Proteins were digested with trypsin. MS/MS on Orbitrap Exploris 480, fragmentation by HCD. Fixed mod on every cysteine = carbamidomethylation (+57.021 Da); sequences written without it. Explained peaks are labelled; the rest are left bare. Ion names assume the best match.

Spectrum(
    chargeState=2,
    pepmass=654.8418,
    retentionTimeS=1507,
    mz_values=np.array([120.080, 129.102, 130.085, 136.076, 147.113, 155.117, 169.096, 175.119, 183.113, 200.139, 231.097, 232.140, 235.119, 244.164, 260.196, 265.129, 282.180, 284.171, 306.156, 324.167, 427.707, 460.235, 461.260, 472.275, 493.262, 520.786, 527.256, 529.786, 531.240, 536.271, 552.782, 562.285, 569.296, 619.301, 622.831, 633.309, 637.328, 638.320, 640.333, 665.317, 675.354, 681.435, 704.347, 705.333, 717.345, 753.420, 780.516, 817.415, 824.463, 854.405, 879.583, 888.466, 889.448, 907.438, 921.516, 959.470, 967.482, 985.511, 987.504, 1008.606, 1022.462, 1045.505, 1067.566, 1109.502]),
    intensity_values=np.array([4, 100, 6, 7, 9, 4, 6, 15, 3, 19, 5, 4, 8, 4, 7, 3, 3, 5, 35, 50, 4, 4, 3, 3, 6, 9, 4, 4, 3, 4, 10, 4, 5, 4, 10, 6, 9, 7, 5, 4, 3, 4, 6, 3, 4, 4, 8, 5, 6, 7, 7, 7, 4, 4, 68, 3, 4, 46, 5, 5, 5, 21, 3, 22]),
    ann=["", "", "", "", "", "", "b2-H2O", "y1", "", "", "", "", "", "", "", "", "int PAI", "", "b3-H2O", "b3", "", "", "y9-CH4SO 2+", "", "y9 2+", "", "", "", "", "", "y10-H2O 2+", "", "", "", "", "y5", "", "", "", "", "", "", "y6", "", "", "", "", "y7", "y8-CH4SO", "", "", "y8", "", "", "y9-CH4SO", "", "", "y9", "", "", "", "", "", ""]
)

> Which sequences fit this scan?
SVHPAIAPM[+15.9949]VDR
Est. probability: 98%